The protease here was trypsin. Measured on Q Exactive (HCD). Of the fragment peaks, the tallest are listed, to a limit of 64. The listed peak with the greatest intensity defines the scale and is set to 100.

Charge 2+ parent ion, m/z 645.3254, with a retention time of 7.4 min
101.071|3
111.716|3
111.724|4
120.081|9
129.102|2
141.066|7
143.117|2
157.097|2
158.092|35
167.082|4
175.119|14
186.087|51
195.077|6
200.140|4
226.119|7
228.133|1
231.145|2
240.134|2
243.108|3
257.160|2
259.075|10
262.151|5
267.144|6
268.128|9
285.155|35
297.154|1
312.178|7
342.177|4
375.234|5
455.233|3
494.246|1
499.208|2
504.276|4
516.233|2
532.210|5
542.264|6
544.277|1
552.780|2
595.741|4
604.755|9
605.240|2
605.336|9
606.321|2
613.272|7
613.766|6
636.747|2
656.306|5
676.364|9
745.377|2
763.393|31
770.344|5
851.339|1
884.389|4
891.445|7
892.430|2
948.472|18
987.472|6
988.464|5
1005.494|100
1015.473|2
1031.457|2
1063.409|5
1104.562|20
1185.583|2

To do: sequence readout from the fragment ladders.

The precursor ion (m/z 645.3254, charge 2+) has a neutral mass of 1288.636 Da.

y series read C-terminus first; origin at water plus a proton (19.018):
y1 175.119: +156.101 = R
y2 262.151: +87.032 = S
y3 375.234: +113.083 = L/I
y4 504.276: +129.042 = E
y6 676.364: +172.088 = perhaps A + T (order unknown)
y7 763.393: +87.029 = S
y8 891.445: +128.052 = Q
y9 948.472: +57.027 = G
y10 1005.494: +57.022 = G
y11 1104.562: +99.068 = V
Last y ion to whole peptide (MH+): 185.08 = perhaps A + N, or G + Q (order unknown)

We read the b series from the N-terminus, starting from a proton (1.007):
b2 186.087: +185.080 = perhaps A + N, or G + Q (order unknown)
b3 285.155: +99.068 = V
b4 342.177: +57.022 = G

These singly charged ions give only part of the sequence: <gap 185.080>VGGQS<gap 172.088>ELSR. Mass does not tell L from I, so L stands for either.

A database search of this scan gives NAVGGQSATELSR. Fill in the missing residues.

Gap 185.080 -> NA (185.080)
Gap 172.088 -> AT (172.085)
The peptide's calculated mass is 1288.637 Da.

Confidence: confident
Fragment ions:
101.071: Q immonium
129.102: int VG-CO
157.097: int VG
158.092: a2
175.119: y1
186.087: b2
228.133: int AVG
243.108: int GGQ
257.160: a3
262.151: y2
267.144: b3-H2O
268.128: b3-NH3
285.155: b3
342.177: b4
375.234: y3
494.246: y10-H2O++
504.276: y4
544.277: y11-NH3++
552.780: y11++
676.364: y6
745.377: y7-H2O
763.393: y7
891.445: y8
948.472: y9
988.464: y10-NH3
1005.494: y10
1104.562: y11